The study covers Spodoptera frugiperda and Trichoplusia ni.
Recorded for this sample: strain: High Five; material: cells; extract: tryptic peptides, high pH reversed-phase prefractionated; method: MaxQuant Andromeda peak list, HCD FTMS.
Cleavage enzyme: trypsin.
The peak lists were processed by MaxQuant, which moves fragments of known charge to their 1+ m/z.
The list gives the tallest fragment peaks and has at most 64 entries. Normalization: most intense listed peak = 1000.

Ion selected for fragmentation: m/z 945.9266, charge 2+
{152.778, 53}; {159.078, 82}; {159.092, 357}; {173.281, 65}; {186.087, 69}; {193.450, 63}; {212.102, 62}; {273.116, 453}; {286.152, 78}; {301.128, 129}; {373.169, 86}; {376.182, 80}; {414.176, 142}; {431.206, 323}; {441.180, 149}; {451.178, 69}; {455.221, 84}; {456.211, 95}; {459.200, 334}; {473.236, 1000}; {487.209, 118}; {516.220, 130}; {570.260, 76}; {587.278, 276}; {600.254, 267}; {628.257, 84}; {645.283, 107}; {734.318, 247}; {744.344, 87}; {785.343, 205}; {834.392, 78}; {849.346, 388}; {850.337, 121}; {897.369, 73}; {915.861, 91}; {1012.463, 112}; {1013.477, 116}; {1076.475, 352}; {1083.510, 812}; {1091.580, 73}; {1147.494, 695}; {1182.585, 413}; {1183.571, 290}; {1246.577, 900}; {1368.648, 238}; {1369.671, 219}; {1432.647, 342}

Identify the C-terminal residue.
Lysine, i.e. K.

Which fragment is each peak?
376.182,y3 +NDK
473.236,y4 +P
587.278,y5 +N
734.318,y6 +M(+15.99)
849.346,y7 +D
1076.475,y9 +NI
1147.494,y10 +A
1246.577,y11 +V
1432.647,y12 +W
159.078,b2 +SA
273.116,b3 +N
459.200,b4 +W
645.283,b5 +W
744.344,b6 +V
455.221,y4-H2O
456.211,y4-NH3
570.260,y5-NH3
785.343,y7-CH4SO
1083.510,y10-CH4SO
1182.585,y11-CH4SO
1368.648,y12-CH4SO
441.180,b4-H2O
628.257,b5-NH3
431.206,a4
186.087,AN internal
212.102,NP internal
301.128,NW internal
373.169,WW internal
487.209,NWW internal
159.092,W immonium

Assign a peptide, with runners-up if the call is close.
  SANWWVANIDM(+15.99)NPNDK [0.99]

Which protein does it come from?
Dihydropteridine reductase (LOC113505357, A0A7E5WUH9, Trichoplusia ni), residues 25 to 40.

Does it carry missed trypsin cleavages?
Zero.

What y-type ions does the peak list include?
y3, y4, y5, y6, y7, y9, y10, y11 and y12.

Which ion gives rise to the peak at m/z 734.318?
The peak at m/z 734.318 is the ion y6, which here means the last 6 residues (MNPNDK), charge 1+.